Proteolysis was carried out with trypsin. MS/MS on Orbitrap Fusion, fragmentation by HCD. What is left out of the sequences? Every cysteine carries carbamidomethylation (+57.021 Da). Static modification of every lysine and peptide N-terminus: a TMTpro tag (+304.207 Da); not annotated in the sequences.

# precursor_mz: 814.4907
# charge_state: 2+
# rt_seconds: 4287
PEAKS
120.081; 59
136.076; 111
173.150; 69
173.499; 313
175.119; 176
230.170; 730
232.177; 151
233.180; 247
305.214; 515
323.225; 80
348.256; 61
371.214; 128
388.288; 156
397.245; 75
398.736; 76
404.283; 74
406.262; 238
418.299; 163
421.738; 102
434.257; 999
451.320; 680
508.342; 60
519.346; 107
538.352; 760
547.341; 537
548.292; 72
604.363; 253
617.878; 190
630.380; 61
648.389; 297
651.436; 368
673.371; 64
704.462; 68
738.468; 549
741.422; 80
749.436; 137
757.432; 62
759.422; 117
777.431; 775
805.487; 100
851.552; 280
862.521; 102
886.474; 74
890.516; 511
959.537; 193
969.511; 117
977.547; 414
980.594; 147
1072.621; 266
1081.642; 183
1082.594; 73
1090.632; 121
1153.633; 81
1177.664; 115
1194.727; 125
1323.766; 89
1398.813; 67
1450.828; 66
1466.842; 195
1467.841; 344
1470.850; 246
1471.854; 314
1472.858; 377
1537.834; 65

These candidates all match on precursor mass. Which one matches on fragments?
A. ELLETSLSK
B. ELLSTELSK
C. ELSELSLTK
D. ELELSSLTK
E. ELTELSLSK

Option E. Matches among the b and y ions: 12 for A, 10 for B, 6 for C, 6 for D and 16 for E.

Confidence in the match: 99%
Labelled peaks: 451.320 y1; 538.352 y2; 651.436 y3; 738.468 y4; 851.552 y5; 980.594 y6; 1081.642 y7; 1194.727 y8; 434.257 b1; 547.341 b2; 648.389 b3; 777.431 b4; 890.516 b5; 977.547 b6; 1090.632 b7; 1177.664 b8; 630.380 b3-H2O; 759.422 b4-H2O; 959.537 b6-H2O; 1072.621 b7-H2O; 406.262 a1; 519.346 a2; 749.436 a4; 862.521 a5; 805.487 precursor-H2O 2+; 305.214 cleaved tag